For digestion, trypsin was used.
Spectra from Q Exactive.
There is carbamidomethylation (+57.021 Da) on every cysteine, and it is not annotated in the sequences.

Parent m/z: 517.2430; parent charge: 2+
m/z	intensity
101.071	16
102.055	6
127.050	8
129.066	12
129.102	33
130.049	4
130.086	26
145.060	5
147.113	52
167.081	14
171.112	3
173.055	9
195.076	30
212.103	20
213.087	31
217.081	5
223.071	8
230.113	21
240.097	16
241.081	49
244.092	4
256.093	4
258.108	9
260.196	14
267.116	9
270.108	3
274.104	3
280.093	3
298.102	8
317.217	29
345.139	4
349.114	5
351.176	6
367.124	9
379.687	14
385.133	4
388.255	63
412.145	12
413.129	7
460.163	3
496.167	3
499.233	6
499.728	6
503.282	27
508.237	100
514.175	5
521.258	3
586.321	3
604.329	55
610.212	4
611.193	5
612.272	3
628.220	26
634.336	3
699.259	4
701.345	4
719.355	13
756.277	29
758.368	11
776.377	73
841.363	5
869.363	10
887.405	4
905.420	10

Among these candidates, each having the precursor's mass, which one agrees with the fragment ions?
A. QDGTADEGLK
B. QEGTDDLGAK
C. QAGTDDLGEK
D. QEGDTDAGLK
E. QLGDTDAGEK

Option: D; peptide: QEGDTDAGLK. Totals of matched b and y ions: 5 for A, 7 for B, 2 for C, 10 for D and 2 for E.

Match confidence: very high
Explained peaks:
y1	147.113
y2	260.196
y3	317.217
y4	388.255
y5	503.282
y6	604.329
y7	719.355
y8	776.377
y9	905.420
b2	258.108
y1-H2O	129.102
y1-NH3	130.086
y6-H2O	586.321
y7-H2O	701.345
y7-H2O 2+	351.176
y8-H2O	758.368
y8-H2O 2+	379.687
y9-H2O	887.405
b2-H2O	240.097
b2-NH3	241.081
b3-NH3	298.102
b4-H2O	412.145
b4-NH3	413.129
b5-NH3	514.175
b6-H2O	628.220
b7-H2O	699.259
b8-H2O	756.277
b9-H2O	869.363
a1	101.071
a2	230.113
precursor-H2O 2+	508.237
AG internal	129.066
GD-CO internal	145.060
GL internal	171.112
GD internal	173.055
DT internal	217.081
DAG internal	244.092
GDT-H2O internal	256.093
GDT internal	274.104
TDAG internal	345.139
immonium E	102.055